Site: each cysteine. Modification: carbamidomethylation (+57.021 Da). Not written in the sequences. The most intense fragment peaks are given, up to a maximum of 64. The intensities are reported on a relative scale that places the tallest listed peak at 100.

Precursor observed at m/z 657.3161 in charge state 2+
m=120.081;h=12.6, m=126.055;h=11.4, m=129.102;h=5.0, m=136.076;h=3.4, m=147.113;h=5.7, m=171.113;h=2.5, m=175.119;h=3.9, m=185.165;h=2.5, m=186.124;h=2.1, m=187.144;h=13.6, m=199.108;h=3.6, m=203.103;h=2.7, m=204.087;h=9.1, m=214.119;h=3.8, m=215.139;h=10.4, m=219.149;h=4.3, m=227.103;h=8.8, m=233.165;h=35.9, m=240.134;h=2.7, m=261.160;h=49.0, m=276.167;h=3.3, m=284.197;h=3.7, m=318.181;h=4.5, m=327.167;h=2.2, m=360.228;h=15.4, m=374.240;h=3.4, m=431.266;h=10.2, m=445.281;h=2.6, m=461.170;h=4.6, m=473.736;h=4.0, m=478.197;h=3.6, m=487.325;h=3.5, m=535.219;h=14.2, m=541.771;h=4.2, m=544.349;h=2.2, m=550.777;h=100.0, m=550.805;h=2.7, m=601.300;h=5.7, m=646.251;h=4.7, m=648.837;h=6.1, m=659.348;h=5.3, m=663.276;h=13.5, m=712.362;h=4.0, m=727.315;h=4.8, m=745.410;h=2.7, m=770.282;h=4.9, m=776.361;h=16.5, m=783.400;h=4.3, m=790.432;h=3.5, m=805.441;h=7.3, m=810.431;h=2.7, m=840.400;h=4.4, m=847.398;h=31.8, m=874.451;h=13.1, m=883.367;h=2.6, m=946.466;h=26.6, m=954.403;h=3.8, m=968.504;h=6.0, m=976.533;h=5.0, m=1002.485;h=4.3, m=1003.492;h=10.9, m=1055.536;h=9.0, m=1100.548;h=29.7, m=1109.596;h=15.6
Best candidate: LFVALQGCM(diox)DK (prob. 0.85) or none of these (prob. 0.15)
PTMs: dioxidation on M9
Calculated mass: 1312.6155 Da
Intensity explained: 25%
Neutral mass: 1312.618 Da
Order not shown by the fragments: L1-F2, Q6-D10
Peak labels:
m=120.081;h=12.6 immonium F, m=126.055;h=11.4 ?, m=129.102;h=5.0 y1-18, m=136.076;h=3.4 ?, m=147.113;h=5.7 y1, m=171.113;h=2.5 ?, m=175.119;h=3.9 ?, m=185.165;h=2.5 ?, m=186.124;h=2.1 ?, m=187.144;h=13.6 ?, m=199.108;h=3.6 ?, m=203.103;h=2.7 ?, m=204.087;h=9.1 ?, m=214.119;h=3.8 ?, m=215.139;h=10.4 ?, m=219.149;h=4.3 ?, m=227.103;h=8.8 ?, m=233.165;h=35.9 a2, m=240.134;h=2.7 ?, m=261.160;h=49.0 b2, m=276.167;h=3.3 ?, m=284.197;h=3.7 internal VAL, m=318.181;h=4.5 internal FVA, m=327.167;h=2.2 ?, m=360.228;h=15.4 b3, m=374.240;h=3.4 ?, m=431.266;h=10.2 b4, m=445.281;h=2.6 ?, m=461.170;h=4.6 ?, m=473.736;h=4.0 ?, m=478.197;h=3.6 ?, m=487.325;h=3.5 ?, m=535.219;h=14.2 ?, m=541.771;h=4.2 ?, m=544.349;h=2.2 b5, m=550.777;h=100.0 ?, m=550.805;h=2.7 ?, m=601.300;h=5.7 ?, m=646.251;h=4.7 ?, m=648.837;h=6.1 ?, m=659.348;h=5.3 ?, m=663.276;h=13.5 ?, m=712.362;h=4.0 ?, m=727.315;h=4.8 ?, m=745.410;h=2.7 ?, m=770.282;h=4.9 y6, m=776.361;h=16.5 ?, m=783.400;h=4.3 ?, m=790.432;h=3.5 ?, m=805.441;h=7.3 ?, m=810.431;h=2.7 ?, m=840.400;h=4.4 ?, m=847.398;h=31.8 ?, m=874.451;h=13.1 ?, m=883.367;h=2.6 y7, m=946.466;h=26.6 ?, m=954.403;h=3.8 y8, m=968.504;h=6.0 ?, m=976.533;h=5.0 ?, m=1002.485;h=4.3 ?, m=1003.492;h=10.9 ?, m=1055.536;h=9.0 ?, m=1100.548;h=29.7 ?, m=1109.596;h=15.6 ?

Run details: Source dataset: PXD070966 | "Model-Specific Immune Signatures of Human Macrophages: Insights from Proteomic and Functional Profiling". The biological material was derived from Homo sapiens. Recorded for this sample: material: PBMC-derived macrophages; treatment: untreated; time: 48 h; medium: RPMI-1640 with 5% human serum and M-CSF. Protease: trypsin. Which instrument and fragmentation? Orbitrap Exploris 480 and HCD.